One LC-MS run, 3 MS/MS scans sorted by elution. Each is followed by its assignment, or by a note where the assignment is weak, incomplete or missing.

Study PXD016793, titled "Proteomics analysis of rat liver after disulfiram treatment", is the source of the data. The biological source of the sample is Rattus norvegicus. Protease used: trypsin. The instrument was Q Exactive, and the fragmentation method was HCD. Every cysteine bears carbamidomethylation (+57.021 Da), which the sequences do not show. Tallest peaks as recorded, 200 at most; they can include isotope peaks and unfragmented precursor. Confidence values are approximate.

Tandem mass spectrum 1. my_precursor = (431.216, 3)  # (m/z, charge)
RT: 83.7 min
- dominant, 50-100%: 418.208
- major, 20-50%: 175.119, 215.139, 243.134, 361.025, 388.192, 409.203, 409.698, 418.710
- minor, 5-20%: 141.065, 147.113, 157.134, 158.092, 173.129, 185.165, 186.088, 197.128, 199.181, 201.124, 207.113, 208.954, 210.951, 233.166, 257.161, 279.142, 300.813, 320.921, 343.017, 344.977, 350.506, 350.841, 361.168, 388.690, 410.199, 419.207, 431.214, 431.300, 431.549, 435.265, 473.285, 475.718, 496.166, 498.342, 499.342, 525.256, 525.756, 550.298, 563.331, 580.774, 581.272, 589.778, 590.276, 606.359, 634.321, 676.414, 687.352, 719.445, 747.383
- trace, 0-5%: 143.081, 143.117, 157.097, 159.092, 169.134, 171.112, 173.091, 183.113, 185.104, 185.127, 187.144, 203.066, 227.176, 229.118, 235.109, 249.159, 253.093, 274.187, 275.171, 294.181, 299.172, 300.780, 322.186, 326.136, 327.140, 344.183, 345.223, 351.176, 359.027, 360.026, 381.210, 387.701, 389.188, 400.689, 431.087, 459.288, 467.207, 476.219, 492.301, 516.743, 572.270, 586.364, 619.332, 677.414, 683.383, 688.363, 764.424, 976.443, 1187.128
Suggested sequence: LEVDPNIQAVR and a calcium ion in place of two protons (+37.947 Da), position not fixed by the fragments
How sure: 90%
Peak assignments: 175.12: y1; 274.19: y2; 345.22: y3; 473.29: y4; 586.36: y5; 475.72: y8++; 525.26: y9++; 350.51: y9+++; 589.78: y10++; 243.13: b2; 158.09: y1-NH3; 257.16: y2-NH3; 683.38: y6-NH3; 467.21: y8-NH3++; 516.74: y9-NH3++; 580.77: y10-H2O++; 215.14: a2; 431.21: p+++; 299.17: int(QAV); 350.84: y9+++ 13C; 351.18: y9+++ 13C2; 431.55: p+++ 13C; 476.22: y8++ 13C; 525.76: y9++ 13C; 581.27: y10-H2O++ 13C; 590.28: y10++ 13C

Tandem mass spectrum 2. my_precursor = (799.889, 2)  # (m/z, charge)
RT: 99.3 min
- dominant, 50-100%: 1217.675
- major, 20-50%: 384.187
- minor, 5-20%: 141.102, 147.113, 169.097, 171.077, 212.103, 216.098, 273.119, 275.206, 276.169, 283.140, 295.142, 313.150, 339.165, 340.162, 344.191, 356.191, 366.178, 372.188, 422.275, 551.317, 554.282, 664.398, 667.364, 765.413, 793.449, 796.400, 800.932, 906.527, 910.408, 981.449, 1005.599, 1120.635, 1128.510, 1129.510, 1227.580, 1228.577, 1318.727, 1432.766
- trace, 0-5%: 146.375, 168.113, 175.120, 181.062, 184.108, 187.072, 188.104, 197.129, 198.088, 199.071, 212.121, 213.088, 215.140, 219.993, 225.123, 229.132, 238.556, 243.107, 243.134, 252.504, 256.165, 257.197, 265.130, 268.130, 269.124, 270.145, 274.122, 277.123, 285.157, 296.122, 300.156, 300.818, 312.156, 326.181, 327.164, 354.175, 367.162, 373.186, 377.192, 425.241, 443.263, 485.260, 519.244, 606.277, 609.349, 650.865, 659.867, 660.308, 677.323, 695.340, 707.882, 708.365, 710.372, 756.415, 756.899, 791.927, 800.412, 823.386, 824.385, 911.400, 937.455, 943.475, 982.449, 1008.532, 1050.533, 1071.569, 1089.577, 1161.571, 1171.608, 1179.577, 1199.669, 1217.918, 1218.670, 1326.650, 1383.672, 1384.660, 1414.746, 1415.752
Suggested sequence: SQGVVFASYGPEW[+15.9949]R
How sure: 40%
Peak assignments: 175.12: y1; 377.19: y2; 660.31: y5; 910.41: y7; 981.45: y8; 1128.51: y9; 1227.58: y10; 1326.65: y11; 1383.67: y12; 216.10: b2; 273.12: b3; 372.19: b4; 198.09: b2-H2O; 199.07: b2-NH3; 354.18: b4-H2O; 188.10: a2; 344.19: a4; 274.12: b3 13C; 982.45: y8 13C; 1129.51: y9 13C; 1228.58: y10 13C

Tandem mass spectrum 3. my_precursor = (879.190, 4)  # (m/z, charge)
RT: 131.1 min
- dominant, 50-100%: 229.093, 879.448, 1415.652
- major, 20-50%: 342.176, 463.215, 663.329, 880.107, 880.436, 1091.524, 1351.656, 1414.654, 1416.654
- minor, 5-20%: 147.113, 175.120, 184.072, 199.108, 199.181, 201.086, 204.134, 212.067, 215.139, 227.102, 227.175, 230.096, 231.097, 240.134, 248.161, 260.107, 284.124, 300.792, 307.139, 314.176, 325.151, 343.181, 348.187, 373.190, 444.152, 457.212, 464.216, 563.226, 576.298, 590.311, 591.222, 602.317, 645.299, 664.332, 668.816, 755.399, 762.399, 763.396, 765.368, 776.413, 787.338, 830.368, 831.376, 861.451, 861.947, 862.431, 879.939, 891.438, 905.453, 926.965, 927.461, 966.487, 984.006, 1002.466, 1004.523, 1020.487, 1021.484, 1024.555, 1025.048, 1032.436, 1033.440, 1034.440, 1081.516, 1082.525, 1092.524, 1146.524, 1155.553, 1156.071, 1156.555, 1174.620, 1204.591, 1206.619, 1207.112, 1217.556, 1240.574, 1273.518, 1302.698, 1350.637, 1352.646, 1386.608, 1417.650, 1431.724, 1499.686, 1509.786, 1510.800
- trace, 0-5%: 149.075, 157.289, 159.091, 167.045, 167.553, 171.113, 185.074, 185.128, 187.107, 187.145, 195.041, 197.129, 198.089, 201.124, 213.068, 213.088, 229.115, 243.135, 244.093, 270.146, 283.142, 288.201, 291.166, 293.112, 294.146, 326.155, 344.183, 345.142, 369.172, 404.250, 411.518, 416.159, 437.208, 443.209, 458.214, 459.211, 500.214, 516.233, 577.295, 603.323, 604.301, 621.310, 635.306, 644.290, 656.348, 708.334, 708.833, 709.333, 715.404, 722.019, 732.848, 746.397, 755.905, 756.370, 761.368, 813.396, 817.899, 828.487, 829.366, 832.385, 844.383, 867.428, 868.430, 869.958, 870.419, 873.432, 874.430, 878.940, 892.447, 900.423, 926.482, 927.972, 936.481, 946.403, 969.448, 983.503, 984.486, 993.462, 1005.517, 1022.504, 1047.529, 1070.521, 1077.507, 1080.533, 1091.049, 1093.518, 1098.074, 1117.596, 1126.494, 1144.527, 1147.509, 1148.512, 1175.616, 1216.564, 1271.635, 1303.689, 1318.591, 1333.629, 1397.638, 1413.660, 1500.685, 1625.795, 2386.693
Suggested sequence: TIGTKPVAHIDQFTPDMLGSAELAEEVSLN[+0.9840]GSGK
How sure: 98%
PTMs: deamidation on N30
Chemical formula: C152H245N39O54S
From protein: T-complex protein 1 subunit delta (Cct4, Q7TPB1)
Location: 339-372
Order not fixed by the main ion series: T1-I2, T4-T14, P15-D16, G19-A21
Peak assignments: 147.11: y1; 204.13: y2; 291.17: y3; 348.19: y4; 463.22: y5; 576.30: y6; 663.33: y7; 762.40: y8; 891.44: y9; 1020.49: y10; 1091.52: y11; 1204.59: y12; 1333.63: y13; 1081.52: y31+++; 215.14: b2; 1509.79: b14; 755.40: b14++; 861.45: b16++; 926.97: b17++; 983.50: b18++; 1091.05: b21++; 1155.55: b22++; 187.11: y2-NH3; 373.19: y8-NH3++; 873.43: y9-H2O; 874.43: y9-NH3; 1002.47: y10-H2O; 197.13: b2-H2O; 746.40: b14-H2O++; 187.15: a2; 345.14: int(GSAE); 457.21: int(PDML); 458.21: int(PDML) 13C; 464.22: y5 13C; 664.33: y7 13C; 755.91: b14++ 13C; 763.40: y8 13C; 861.95: b16++ 13C; 892.45: y9 13C; 927.46: b17++ 13C; 984.01: b18++ 13C; 1021.48: y10 13C; 1092.52: y11 13C; 1510.80: b14 13C